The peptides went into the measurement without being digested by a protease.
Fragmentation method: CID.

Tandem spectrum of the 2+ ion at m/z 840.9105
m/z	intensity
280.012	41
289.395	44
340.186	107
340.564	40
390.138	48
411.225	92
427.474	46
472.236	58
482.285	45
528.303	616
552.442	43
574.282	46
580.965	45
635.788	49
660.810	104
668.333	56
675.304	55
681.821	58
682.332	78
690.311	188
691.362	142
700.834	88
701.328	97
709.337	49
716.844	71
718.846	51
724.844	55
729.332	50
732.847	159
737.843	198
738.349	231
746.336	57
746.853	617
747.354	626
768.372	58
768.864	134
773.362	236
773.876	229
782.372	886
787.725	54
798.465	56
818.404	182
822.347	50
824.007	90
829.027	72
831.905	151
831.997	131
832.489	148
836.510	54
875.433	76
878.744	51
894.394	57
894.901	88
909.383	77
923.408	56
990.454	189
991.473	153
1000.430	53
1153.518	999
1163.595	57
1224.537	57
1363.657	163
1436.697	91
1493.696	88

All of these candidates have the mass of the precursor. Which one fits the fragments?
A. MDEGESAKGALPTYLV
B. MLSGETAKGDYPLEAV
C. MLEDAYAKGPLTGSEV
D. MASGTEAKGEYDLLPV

Candidate B.

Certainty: very strong
Peaks accounted for:
- 340.186: int. PLE
- 411.225: int. PLEA
- 528.303: y5
- 682.332: b13^2
- 690.311: b7
- 691.362: y6
- 718.846: y14^2
- 737.843: b14-18^2
- 738.349: b14-17^2
- 746.853: b14^2
- 747.354: b14^2 13C
- 773.362: b15-18^2
- 782.372: b15^2
- 818.404: b8
- 831.905: parent-18^2
- 875.433: b9
- 990.454: b10
- 1153.518: b11
- 1163.595: y11
- 1363.657: b13
- 1436.697: y14